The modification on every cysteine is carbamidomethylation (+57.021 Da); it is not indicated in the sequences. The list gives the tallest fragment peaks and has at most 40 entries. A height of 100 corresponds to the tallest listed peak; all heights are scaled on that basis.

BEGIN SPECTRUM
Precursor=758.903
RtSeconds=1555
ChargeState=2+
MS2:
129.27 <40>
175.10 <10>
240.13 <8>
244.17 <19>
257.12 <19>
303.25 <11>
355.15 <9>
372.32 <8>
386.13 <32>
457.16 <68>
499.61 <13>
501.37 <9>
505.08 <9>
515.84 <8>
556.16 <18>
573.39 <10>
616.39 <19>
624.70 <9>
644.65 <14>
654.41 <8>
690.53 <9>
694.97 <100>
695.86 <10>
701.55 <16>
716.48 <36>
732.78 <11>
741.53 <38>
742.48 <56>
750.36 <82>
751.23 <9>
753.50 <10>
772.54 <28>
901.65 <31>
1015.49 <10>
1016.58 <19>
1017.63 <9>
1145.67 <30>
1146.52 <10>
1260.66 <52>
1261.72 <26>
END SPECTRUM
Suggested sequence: KKDEDEAGAALTLR (99%)
Calculated mass: 1515.7893 Da; Intensity explained: 54%; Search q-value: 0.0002; From protein: Probable cytosol aminopeptidase (pepA, A9VXD6); Location: 146-159; Neutral mass: 1515.791 Da; Order not fixed by the main ion series: L11-L13
Interpreted peaks: 694.97 = y13²⁺; 750.36 = prec-H2O²⁺; 1260.66 = y12; 901.65 = y9; 1145.67 = y11; 772.54 = y8; 1261.72 = y12 M+1; 1016.58 = y10; 616.39 = b5; 701.55 = y7; 644.65 = y6; 1015.49 = b10; 1146.52 = y11 M+1; 175.10 = y1; 573.39 = y5 or y11²⁺; 355.15 = b3-NH3; 1017.63 = y10 M+1; 501.37 = b4; 372.32 = b3; 240.13 = b2-NH3

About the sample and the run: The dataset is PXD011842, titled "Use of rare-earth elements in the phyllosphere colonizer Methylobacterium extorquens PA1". The sample is from Methylorubrum extorquens PA1. Sample conditions: strain: PA1; material: bacterial cells. Digest: trypsin. MS2 spectra: HCD, acquired on Orbitrap Fusion. Low-resolution MS/MS; allow 0.5 m/z on fragment masses.